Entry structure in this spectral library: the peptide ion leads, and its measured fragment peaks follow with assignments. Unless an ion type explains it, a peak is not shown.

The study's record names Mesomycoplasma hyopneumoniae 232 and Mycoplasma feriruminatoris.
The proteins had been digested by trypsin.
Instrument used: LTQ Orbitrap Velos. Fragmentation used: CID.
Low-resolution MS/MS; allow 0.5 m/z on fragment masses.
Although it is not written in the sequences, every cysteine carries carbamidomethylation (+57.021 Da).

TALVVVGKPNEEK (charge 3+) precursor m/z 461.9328
145.1 | 3 = a2
173.1 | 4 = b2
286.2 | 4 = b3
385.3 | 3 = b4
401.3 | 5 = y7++
404.6 | 8 = y11+++
500.4 | 28 = y9++
549.9 | 28 = y10++
606.5 | 100 = y11++
616.4 | 4 = y5
641.8 | 4 = y12++
Estimated confidence: secure

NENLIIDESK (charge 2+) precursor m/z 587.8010
226.1 | 14 = b2-H2O
244.1 | 26 = b2
341.1 | 14 = b3-NH3
345.2 | 11 = y3-H2O
358.2 | 25 = b3
363.2 | 11 = y3
443.2 | 13 = a4
454.2 | 22 = b4-NH3
471.2 | 48 = b4
472.4 | 19 = b4 13C
478.2 | 52 = y4
479.3 | 13 = y4 13C
591.4 | 17 = y5
697.5 | 12 = b6
704.4 | 100 = y6
705.4 | 27 = y6 13C
817.5 | 54 = y7
818.5 | 13 = y7 13C
931.5 | 63 = y8
932.6 | 21 = y8 13C
Estimated confidence: secure

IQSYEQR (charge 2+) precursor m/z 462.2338
225.1 | 10 = b2-NH3
242.1 | 22 = b2
303.2 | 8 = y2
329.2 | 3 = b3
396.8 | 14 = y6-H2O++
405.7 | 9 = y6++
432.2 | 5 = y3
595.3 | 17 = y4
596.3 | 3 = y4 13C
664.4 | 8 = y5-H2O
682.3 | 100 = y5
683.3 | 17 = y5 13C
793.4 | 4 = y6-NH3
794.4 | 1 = y6-NH3 13C
810.4 | 4 = y6
811.4 | 1 = y6 13C
Estimated confidence: secure

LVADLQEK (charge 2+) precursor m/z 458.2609
185.1 | 19 = a2
213.1 | 19 = b2
371.3 | 2 = a4
517.4 | 3 = y4
632.4 | 7 = y5
633.3 | 2 = y5 13C
703.4 | 100 = y6
704.4 | 23 = y6 13C
802.5 | 4 = y7
Estimated confidence: secure